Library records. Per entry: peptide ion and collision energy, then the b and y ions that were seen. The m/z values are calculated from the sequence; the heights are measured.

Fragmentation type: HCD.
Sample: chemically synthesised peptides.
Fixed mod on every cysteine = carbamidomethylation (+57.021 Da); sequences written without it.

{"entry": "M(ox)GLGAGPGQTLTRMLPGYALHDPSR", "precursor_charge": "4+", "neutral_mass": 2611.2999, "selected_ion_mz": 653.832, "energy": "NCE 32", "Mz": [175.1190, 205.0641, 306.1484, 318.1482, 359.2037, 362.6905, 375.1697, 398.2090, 474.2307, 556.7778, 611.2896, 613.3198, 671.6827, 694.3447, 704.0336, 723.0408, 724.3737, 746.7198, 765.7269, 795.4108, 803.4216, 807.4145, 863.9565, 914.4803, 978.5096, 1007.0204, 1015.4955, 1055.5468, 1112.5483], "rel_int": [17, 55, 31, 66, 100, 8, 8, 10, 19, 43, 45, 6, 7, 5, 31, 39, 21, 6, 26, 21, 8, 11, 12, 22, 7, 16, 9, 13, 47], "label": ["y1", "b2", "y5 2+", "b3", "y3", "y6 2+", "b4", "y7 2+", "y4", "y10 2+", "y5", "y11 2+", "y18 3+", "b14 2+", "y19 3+", "y20 3+", "y6", "y21 3+", "y22 3+", "y7", "y23 3+", "y14 2+", "y15 2+", "y16 2+", "y17 2+", "y18 2+", "y9", "y19 2+", "y10"]}

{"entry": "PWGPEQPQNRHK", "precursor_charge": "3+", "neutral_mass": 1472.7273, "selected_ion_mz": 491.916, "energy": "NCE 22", "Mz": [147.1128, 284.1393, 341.1608, 390.2172, 454.2465, 567.2941, 595.8049, 664.3182, 688.8445, 695.3148, 779.4271], "rel_int": [4, 21, 2, 6, 5, 9, 100, 10, 36, 2, 5], "label": ["y1", "b2", "b3", "y6 2+", "y7 2+", "y9 2+", "y10 2+", "b11 2+", "y11 2+", "b6", "y6"]}

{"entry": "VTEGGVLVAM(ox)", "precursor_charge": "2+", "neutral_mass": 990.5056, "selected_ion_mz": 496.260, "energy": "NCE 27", "Mz": [166.0532, 201.1234, 237.0903, 336.1588, 444.2089, 449.2428, 543.2773, 656.3614, 662.3542, 755.4298, 791.3968, 826.4669], "rel_int": [100, 11, 65, 7, 5, 8, 4, 10, 2, 5, 2, 48], "label": ["y1", "b2", "y2", "y3", "b5", "y4", "b6", "b7", "y7", "b8", "y8", "b9"]}

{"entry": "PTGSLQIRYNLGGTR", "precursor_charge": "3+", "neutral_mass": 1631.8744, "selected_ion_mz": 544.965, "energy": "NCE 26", "Mz": [175.1190, 199.1077, 256.1292, 343.1612, 390.2096, 456.2453, 468.7541, 503.2936, 508.7798, 525.2961, 565.8013, 584.3038, 589.3254, 622.3433, 645.8675, 679.3647, 689.3835, 697.3879, 717.8942, 729.8886, 768.4181, 780.3999], "rel_int": [1, 14, 1, 2, 2, 1, 2, 1, 1, 4, 1, 1, 8, 1, 7, 1, 8, 1, 98, 1, 100, 1], "label": ["y1", "b2", "b3", "b4", "y4", "b5", "y8 2+", "y5", "b9 2+", "y9 2+", "b10 2+", "b6", "y10 2+", "b11 2+", "y11 2+", "b13 2+", "y12 2+", "b7", "y13 2+", "b14 2+", "y14 2+", "y7"]}

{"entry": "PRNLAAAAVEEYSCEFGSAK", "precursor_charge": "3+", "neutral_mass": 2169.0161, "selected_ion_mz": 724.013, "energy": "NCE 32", "Mz": [147.1128, 218.1499, 305.1819, 312.1848, 347.7034, 362.2034, 383.2219, 432.7561, 481.2881, 497.2774, 509.2718, 552.3253, 561.7988, 623.3624, 638.3144, 643.3304, 694.3995, 765.4366, 798.3451, 864.5050, 885.3771, 993.5476, 1048.4404, 1122.5902, 1177.4830, 1306.5256], "rel_int": [11, 7, 10, 15, 32, 26, 28, 6, 3, 7, 24, 8, 3, 23, 14, 2, 48, 100, 23, 27, 49, 21, 40, 19, 22, 20], "label": ["y1", "y2", "y3", "b6 2+", "b7 2+", "y4", "b8 2+", "b9 2+", "b4", "b10 2+", "y5", "b5", "b11 2+", "b6", "y6", "b12 2+", "b7", "b8", "y7", "b9", "y8", "b10", "y9", "b11", "y10", "y11"]}

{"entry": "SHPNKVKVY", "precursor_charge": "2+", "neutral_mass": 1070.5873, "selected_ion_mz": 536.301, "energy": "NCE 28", "Mz": [182.0812, 225.0982, 281.1496, 396.2298, 409.2445, 424.2554, 445.7640, 492.7849, 663.3573, 791.4523, 847.5036], "rel_int": [37, 100, 7, 8, 5, 7, 32, 4, 4, 5, 84], "label": ["y1", "b2", "y2", "b7 2+", "y3", "y7 2+", "b8 2+", "y8 2+", "b6", "b7", "y7"]}

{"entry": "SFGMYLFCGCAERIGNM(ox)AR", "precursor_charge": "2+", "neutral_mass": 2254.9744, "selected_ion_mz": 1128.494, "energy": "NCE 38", "Mz": [175.1190, 235.1077, 246.1561, 292.1292, 423.1697, 586.2330, 699.3171], "rel_int": [45, 21, 19, 100, 21, 14, 4], "label": ["y1", "b2", "y2", "b3", "b4", "b5", "b6"]}

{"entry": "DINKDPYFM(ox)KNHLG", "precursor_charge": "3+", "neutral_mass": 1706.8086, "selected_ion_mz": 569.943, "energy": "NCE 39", "Mz": [189.1234, 229.1183, 293.6452, 326.1823, 343.1612, 431.7156, 440.2252, 471.2562, 513.2473, 561.7737, 586.2831, 683.3347, 683.3359, 715.3556, 846.3992, 862.4240, 993.4677, 1025.4873, 1122.5400, 1237.5670], "rel_int": [30, 43, 2, 53, 17, 4, 23, 25, 4, 15, 100, 26, 26, 23, 17, 18, 4, 4, 11, 3], "label": ["y2", "b2", "b5 2+", "y3", "b3", "y7 2+", "y4", "b4", "y8 2+", "y9 2+", "b5", "y11 2+", "b6", "y6", "b7", "y7", "b8", "y8", "y9", "y10"]}

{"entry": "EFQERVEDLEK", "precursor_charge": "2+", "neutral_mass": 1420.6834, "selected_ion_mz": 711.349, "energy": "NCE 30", "Mz": [147.1128, 276.1554, 277.1183, 389.2395, 405.1768, 504.2664, 517.2329, 534.2195, 573.2935, 573.7749, 633.3090, 638.2962, 646.8277, 690.3206, 732.3774, 789.3890, 888.4785, 918.4316, 1017.5211, 1033.4585, 1145.5797, 1146.5426, 1275.5852], "rel_int": [57, 25, 3, 43, 1, 16, 7, 1, 6, 4, 5, 3, 24, 7, 5, 5, 6, 17, 8, 100, 8, 37, 63], "label": ["y1", "y2", "b2", "y3", "b3", "y4", "b8 2+", "b4", "y9 2+", "b9 2+", "y5", "b10 2+", "y10 2+", "b5", "y6", "b6", "y7", "b7", "y8", "b8", "y9", "b9", "b10"]}

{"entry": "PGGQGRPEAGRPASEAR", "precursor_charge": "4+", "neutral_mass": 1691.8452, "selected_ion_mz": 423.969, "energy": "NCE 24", "Mz": [155.0815, 175.1190, 212.1030, 246.1561, 277.1457, 315.6639, 340.1616, 355.1846, 380.8634, 425.7119, 451.9042, 457.7438, 462.2307, 483.2394, 494.5904, 506.9185, 513.5976, 522.2651, 532.6047, 533.2678, 570.7914, 630.3206], "rel_int": [3, 1, 1, 6, 2, 1, 1, 3, 1, 1, 4, 2, 1, 6, 2, 1, 23, 1, 100, 30, 5, 2], "label": ["b2", "y1", "b3", "y2", "b6 2+", "y6 2+", "b4", "b11 3+", "y11 3+", "b9 2+", "y13 3+", "y9 2+", "y4", "b15 3+", "y14 3+", "b16 3+", "y15 3+", "y10 2+", "y16 3+", "y5", "y11 2+", "y6"]}

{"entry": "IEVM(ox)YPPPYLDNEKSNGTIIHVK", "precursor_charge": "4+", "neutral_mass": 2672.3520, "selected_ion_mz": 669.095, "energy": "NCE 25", "Mz": [147.1128, 243.1339, 342.2024, 489.2378, 496.3242, 523.2861, 609.4083, 609.9915, 642.3424, 652.3011, 670.3701, 674.6934, 727.8835, 729.0478, 749.3538, 784.4255, 811.0824, 846.4066, 865.9572, 914.4836, 963.0100, 1011.5364, 1106.5227], "rel_int": [9, 31, 8, 18, 7, 13, 7, 12, 19, 69, 16, 71, 71, 14, 37, 54, 15, 12, 43, 100, 50, 28, 10], "label": ["y1", "b2", "b3", "b4", "y4", "y14 3+", "y5", "y16 3+", "y17 3+", "b5", "y12 2+", "y18 3+", "y13 2+", "y19 3+", "b6", "y14 2+", "y21 3+", "b7", "y15 2+", "y16 2+", "y17 2+", "y18 2+", "b9"]}